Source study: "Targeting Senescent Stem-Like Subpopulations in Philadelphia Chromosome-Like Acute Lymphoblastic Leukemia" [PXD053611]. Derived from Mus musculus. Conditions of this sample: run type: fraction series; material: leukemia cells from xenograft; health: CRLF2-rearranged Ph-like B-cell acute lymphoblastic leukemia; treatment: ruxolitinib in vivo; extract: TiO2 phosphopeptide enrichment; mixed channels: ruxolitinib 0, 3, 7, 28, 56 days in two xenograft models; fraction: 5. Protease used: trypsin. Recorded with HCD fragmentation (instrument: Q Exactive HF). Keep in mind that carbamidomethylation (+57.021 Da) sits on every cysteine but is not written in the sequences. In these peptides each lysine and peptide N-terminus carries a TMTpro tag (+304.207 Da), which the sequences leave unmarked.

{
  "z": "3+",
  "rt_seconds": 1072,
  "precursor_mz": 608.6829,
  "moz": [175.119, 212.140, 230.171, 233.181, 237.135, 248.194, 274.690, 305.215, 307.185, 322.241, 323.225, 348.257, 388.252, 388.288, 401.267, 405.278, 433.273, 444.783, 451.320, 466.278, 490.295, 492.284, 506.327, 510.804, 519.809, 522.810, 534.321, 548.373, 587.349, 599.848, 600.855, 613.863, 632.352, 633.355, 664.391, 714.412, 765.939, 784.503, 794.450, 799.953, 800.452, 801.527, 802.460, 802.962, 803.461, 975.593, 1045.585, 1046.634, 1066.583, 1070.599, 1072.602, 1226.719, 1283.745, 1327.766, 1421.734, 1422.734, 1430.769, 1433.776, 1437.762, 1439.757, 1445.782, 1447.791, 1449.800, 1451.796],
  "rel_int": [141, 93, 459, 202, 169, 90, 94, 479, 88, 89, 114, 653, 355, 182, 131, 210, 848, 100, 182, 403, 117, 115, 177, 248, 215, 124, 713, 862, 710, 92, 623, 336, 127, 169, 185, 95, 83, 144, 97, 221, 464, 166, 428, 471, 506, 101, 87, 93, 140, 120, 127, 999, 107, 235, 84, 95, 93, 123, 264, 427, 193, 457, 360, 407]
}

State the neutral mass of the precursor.
Result 1823.027 Da; calc: (m/z − 1.00728) × 3.

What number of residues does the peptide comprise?
11 amino acid residues.

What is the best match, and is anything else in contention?
- QTPM[Oxidation]ASSPRPK: 99%

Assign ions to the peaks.
* 451.320 = y1 +K
* 548.373 = y2 +P
* 274.690 = y2(2+)
* 801.527 = y4 +PR
* 401.267 = y4(2+)
* 444.783 = y5(2+) +S
* 975.593 = y6 +S
* 1046.634 = y7 +A
* 433.273 = b1 +Q
* 534.321 = b2 +T
* 784.503 = y4-NH3
* 1226.719 = y9-CH4SO
* 1327.766 = y10-CH4SO
* 714.412 = b4-CH4SO
* 405.278 = a1
* 506.327 = a2
* 587.349 = p-CH4SO(3+)
* 305.215 = intact tag

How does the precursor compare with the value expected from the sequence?
Theory gives m/z 608.6813; the error is then +2.6 ppm.

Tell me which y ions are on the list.
y1, y2, y4, y5, y6 and y7.

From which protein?
Heterochromatin protein 1-binding protein 3 (Hp1bp3, Q3TEA8), residues 152 to 162.

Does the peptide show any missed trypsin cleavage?
None were missed.